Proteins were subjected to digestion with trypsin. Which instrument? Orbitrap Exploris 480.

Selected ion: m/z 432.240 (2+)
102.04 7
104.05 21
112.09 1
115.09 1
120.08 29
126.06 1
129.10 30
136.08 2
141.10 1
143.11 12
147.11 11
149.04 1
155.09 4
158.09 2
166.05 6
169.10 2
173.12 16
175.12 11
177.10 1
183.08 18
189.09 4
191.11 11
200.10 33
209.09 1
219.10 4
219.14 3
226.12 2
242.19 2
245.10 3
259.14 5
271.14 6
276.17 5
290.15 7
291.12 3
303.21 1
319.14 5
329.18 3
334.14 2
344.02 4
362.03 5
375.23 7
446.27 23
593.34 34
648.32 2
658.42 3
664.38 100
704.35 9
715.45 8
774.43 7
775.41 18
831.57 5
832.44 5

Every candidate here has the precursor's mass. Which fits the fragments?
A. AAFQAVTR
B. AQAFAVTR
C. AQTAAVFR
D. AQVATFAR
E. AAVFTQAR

The answer is B, AQAFAVTR.

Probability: 99%
Annotated peaks:
| m/z | ion |
|---|---|
| 112.09 | imm(R-NH3) |
| 120.08 | imm(F) |
| 175.12 | y1 |
| 183.08 | b2-NH3 |
| 200.10 | b2 |
| 259.14 | y2-NH3 |
| 271.14 | b3 |
| 276.17 | y2 |
| 290.15 | internal AFA |
| 375.23 | y3 |
| 446.27 | y4 |
| 593.34 | y5 |
| 664.38 | y6 |
| 774.43 | y7-H2O |
| 775.41 | y7-NH3 |